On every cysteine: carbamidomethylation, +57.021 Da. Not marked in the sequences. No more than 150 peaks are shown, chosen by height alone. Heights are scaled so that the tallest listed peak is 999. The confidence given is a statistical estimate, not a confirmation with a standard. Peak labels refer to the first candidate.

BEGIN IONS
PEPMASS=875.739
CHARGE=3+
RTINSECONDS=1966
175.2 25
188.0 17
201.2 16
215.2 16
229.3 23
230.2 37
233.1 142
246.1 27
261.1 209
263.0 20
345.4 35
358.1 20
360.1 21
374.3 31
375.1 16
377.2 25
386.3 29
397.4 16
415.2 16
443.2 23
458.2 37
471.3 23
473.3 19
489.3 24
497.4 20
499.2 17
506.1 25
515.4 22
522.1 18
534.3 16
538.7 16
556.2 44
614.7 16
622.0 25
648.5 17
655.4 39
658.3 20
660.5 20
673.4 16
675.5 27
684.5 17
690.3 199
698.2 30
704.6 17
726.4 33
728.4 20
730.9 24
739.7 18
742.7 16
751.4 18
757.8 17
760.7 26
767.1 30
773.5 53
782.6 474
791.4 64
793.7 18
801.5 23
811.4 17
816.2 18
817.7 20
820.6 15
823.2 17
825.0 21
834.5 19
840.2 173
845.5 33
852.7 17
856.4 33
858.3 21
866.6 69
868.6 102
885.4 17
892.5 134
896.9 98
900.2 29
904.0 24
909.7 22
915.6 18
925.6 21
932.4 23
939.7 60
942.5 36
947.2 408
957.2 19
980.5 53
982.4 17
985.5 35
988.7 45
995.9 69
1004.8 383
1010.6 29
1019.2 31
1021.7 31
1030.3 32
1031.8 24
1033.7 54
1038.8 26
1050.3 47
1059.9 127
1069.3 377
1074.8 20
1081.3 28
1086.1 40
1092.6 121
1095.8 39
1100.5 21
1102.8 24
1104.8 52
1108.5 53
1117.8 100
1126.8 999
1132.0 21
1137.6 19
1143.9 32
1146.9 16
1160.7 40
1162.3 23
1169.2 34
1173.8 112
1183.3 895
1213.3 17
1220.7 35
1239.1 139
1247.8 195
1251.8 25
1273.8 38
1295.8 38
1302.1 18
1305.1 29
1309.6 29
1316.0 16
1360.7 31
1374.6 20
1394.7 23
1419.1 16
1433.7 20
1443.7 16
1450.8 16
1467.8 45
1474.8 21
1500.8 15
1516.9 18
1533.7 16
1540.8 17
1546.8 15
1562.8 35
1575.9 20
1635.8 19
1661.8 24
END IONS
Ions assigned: y1 +R = 175.2, y3 +AM = 377.2, y4 +E = 506.1, y6 +PS = 690.3, y7 +T = 791.4, y8 +T = 892.5, y10 +TV = 1092.6, y14++ = 782.6, y15++ +D = 840.2, y16++ +I = 896.9, y17++ +T = 947.2, y18++ +D = 1004.8, y19++ +E = 1069.3, y20++ +D = 1126.8, y21++ +I = 1183.3, y22++ +E = 1247.8, b2 +ME = 261.1, b3 +I = 374.3, b13 = 1533.7, b21++ = 1160.7, y3-NH3 = 360.1, y20-H2O++ = 1117.8, b4-H2O = 471.3, a2 = 233.1, y22-NH3++ or y22-H2O++ = 1239.1
Call: MEIDEDTIDLRSDTVTTPSEAMR
Confidence: 0.99
Molecular formula: C106H177N29O44S2 | Calculated mass: 2624.1946 Da | Explained intensity: 60% | Backbone bonds with an ion: 17 of 22 | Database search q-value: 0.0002 | Measured neutral mass: 2624.195 Da | Order not fixed by the main ion series: L10-D13, T14-V15, P18-S19

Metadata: Recorded for this sample: run type: fraction series; organism: Candidatus Nanohaloarchaeum antarcticus with Halorubrum lacusprofundi (enrichment co-culture); material: cells (whole cell protein extract); extract: SDS-PAGE gel slice, in-gel trypsin digest; fraction: gel slice below 52 kDa. Peptides were generated by digestion with trypsin. What were the spectra measured on? Orbitrap Fusion Lumos. Fragment m/z values are accurate only to about 0.5.